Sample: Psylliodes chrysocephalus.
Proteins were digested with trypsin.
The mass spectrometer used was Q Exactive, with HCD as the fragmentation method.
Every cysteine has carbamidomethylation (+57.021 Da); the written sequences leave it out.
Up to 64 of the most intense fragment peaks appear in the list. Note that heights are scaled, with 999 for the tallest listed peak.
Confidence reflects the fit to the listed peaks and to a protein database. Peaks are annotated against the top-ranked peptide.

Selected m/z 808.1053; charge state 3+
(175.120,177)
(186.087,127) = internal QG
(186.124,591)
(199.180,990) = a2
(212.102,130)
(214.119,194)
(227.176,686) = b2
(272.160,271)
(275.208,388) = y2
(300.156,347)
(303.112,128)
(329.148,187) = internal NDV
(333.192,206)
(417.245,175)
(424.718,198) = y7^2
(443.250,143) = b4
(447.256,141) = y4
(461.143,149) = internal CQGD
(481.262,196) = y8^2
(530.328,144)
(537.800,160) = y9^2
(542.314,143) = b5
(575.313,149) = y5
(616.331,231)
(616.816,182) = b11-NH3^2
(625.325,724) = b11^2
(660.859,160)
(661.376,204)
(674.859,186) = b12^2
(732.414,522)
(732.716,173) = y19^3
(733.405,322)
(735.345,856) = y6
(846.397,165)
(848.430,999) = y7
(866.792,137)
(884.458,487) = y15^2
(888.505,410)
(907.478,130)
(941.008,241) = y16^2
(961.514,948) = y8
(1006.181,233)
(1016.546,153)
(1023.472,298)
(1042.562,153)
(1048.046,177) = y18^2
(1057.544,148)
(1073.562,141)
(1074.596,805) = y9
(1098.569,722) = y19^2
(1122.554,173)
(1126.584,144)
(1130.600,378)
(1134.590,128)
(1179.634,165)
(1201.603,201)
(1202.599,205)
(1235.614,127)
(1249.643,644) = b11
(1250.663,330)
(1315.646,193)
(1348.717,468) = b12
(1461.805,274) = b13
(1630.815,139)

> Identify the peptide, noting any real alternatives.
#1 LLTDVLHDLNDVLLICQGDKK (prob. 0.99)
Probably co-isolated: EDGQFGLVAACAAGGQGVAMILER [z=3] - y1 at 175.120, y3 at 417.245, y4 at 530.328, b8 at 846.397, y11 at 1130.600